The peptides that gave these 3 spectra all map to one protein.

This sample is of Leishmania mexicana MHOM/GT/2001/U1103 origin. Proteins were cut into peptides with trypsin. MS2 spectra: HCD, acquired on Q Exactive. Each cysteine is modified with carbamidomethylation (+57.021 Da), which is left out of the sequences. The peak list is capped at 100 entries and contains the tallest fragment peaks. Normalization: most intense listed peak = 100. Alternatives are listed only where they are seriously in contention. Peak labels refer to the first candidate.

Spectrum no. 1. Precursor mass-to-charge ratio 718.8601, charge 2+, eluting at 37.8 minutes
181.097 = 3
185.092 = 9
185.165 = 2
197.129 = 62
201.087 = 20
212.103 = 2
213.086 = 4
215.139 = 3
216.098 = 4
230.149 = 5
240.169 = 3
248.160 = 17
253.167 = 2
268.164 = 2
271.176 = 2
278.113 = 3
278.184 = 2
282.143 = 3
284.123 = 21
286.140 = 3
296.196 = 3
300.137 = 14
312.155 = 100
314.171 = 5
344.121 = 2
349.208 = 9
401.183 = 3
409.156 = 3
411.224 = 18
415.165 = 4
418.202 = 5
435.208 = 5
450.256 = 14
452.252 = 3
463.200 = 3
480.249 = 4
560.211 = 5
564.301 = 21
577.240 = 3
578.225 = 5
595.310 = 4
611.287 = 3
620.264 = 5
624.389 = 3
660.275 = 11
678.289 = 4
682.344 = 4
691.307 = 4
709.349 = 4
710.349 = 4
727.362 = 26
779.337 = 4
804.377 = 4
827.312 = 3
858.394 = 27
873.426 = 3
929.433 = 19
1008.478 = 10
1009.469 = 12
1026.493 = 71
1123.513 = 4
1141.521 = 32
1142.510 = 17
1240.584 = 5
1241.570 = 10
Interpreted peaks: 248.160 (y2), 349.208 (y3), 450.256 (y4), 564.301 (y5), 727.362 (y6), 929.433 (y8), 1026.493 (y9), 1141.521 (y10), 1240.584 (y11), 197.129 (b2), 296.196 (b3), 411.224 (b4), 710.349 (b7), 873.426 (b8), 230.149 (y2-H2O), 709.349 (y6-H2O), 1008.478 (y9-H2O), 1009.469 (y9-NH3), 1123.513 (y10-H2O), 278.184 (b3-H2O), 185.092 (internal DP-CO), 213.086 (internal DP), 216.098 (internal NT), 278.113 (internal YN), 284.123 (internal DPA), 300.137 (internal PAM), 312.155 (internal PVD), 409.156 (internal MYN), 415.165 (internal DPAM), 463.200 (internal PAMY), 480.249 (internal PVDPA), 577.240 (internal PAMYN), 611.287 (internal PVDPAM), 678.289 (internal PAMYNT)
Candidates, best first:
1) VPVDPAMYNTTTK - very high

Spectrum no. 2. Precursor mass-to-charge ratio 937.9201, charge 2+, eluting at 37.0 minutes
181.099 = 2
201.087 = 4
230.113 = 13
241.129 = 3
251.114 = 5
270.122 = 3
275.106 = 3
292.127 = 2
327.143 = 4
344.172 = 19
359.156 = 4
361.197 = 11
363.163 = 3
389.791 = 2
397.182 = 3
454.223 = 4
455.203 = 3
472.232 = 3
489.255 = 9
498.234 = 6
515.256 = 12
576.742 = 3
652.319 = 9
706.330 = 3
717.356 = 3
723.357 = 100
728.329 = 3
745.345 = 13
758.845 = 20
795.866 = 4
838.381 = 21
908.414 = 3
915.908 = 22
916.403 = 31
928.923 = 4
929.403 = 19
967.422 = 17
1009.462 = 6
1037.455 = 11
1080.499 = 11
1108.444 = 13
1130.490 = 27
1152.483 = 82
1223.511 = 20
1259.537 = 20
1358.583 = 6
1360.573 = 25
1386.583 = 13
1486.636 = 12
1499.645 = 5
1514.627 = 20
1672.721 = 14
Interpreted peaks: 361.197 (y2), 489.255 (y3), 652.319 (y4), 723.357 (y5), 838.381 (y6), 967.422 (y7), 1130.490 (y8), 1259.537 (y9), 1360.573 (y10), 758.845 (y11++), 230.113 (b3), 359.156 (b4), 515.256 (b5), 745.345 (b7), 908.414 (b8), 1037.455 (b9), 1152.483 (b10), 576.742 (b10++), 1223.511 (b11), 1386.583 (b12), 1514.627 (b13), 344.172 (y2-NH3), 472.232 (y3-NH3), 706.330 (y5-NH3), 1499.645 (y11-NH3), 498.234 (b5-NH3), 728.329 (b7-NH3), 717.356 (a7), 1009.462 (a9), 1358.583 (a12), 1486.636 (a13), 928.923 (prec-H2O++), 929.403 (prec-NH3++), 201.087 (internal AE), 292.127 (internal YQ), 363.163 (internal AYQ)
Candidates, best first:
1) TGAERTEYEDAYQWR - very high

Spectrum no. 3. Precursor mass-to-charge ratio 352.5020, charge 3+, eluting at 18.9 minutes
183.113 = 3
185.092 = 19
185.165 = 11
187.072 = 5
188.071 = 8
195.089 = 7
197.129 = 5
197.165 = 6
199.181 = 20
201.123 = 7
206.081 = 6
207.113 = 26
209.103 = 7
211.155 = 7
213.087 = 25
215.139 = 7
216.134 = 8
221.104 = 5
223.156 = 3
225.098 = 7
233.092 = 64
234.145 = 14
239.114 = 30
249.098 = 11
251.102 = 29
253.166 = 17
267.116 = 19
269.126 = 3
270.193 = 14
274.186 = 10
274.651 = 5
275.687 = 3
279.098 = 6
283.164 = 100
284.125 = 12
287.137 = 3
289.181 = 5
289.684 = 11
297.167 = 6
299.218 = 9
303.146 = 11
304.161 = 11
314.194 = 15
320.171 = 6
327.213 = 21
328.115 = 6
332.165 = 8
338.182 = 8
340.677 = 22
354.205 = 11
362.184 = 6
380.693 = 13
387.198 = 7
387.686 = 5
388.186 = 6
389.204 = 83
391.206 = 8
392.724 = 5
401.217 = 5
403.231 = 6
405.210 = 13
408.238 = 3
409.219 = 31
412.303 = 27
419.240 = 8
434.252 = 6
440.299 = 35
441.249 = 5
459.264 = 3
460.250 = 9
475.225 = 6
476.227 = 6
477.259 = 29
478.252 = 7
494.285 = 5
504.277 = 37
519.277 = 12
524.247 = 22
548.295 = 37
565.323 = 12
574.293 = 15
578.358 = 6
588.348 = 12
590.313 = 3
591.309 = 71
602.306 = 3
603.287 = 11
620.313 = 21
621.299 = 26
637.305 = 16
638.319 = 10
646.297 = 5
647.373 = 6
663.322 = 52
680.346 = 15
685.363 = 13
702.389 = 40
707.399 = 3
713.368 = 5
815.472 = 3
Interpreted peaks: 494.285 (y3), 565.323 (y4), 283.164 (y4++), 680.346 (y5), 340.677 (y5++), 389.204 (y6++), 279.098 (b2), 314.194 (y2-NH3), 477.259 (y3-NH3), 548.295 (y4-NH3), 274.651 (y4-NH3++), 663.322 (y5-NH3), 332.165 (y5-NH3++), 380.693 (y6-NH3++), 251.102 (a2), 284.125 (internal PDA), 328.115 (internal DPD), 391.206 (internal AYR), 603.287 (internal PDAYR)
Candidates, best first:
1) YDPDAYRR - very high

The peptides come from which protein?
Microtubule-associated protein (LMXM_05_0380, E9AKE4).

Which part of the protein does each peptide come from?
TGAERTEYEDAYQWR (17-31), VPVDPAMYNTTTK (87-99), YDPDAYRR (371-378).

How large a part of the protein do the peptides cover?
36 of its 784 residues (5%).